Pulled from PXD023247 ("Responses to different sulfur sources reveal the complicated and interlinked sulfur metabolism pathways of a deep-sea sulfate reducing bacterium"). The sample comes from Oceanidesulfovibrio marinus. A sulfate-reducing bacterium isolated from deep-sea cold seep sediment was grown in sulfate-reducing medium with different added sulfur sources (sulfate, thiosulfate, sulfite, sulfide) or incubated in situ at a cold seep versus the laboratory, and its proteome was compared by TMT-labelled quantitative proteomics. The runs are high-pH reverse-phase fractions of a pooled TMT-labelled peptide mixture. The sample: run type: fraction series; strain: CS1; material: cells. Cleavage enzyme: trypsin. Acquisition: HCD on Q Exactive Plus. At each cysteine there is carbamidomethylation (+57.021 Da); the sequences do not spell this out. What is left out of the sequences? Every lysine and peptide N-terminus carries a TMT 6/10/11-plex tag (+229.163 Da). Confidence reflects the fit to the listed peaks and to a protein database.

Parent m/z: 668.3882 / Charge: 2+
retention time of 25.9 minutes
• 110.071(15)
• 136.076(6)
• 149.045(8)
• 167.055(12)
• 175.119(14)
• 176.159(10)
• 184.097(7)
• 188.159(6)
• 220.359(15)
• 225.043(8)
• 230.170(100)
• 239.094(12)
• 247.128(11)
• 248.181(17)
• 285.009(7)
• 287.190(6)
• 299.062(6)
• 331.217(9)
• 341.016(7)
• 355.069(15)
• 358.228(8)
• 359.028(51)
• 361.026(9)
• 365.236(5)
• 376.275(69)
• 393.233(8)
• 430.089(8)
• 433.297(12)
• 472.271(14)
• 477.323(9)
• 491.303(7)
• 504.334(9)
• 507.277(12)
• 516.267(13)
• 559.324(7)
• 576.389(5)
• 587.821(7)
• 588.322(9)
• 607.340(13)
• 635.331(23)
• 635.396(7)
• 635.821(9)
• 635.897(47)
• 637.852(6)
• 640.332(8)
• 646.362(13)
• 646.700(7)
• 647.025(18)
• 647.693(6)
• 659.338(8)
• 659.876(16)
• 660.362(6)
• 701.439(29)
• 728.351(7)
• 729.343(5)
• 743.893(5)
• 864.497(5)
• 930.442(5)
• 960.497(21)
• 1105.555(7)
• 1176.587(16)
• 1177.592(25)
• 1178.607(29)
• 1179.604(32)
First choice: GANYPLDK
Certainty: very strong, 98%
Mods: only the fixed ones
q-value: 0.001
Neutral mass: 1334.762 Da
Interpreted peaks: {"376.28": "y1", "491.30": "y2", "701.44": "y4", "864.50": "y5", "287.19": "b1", "358.23": "b2", "472.27": "b3", "635.33": "b4", "960.50": "b7", "607.34": "a4", "659.88": "parent-NH3++", "136.08": "Imm-Y", "230.17": "tag ion"}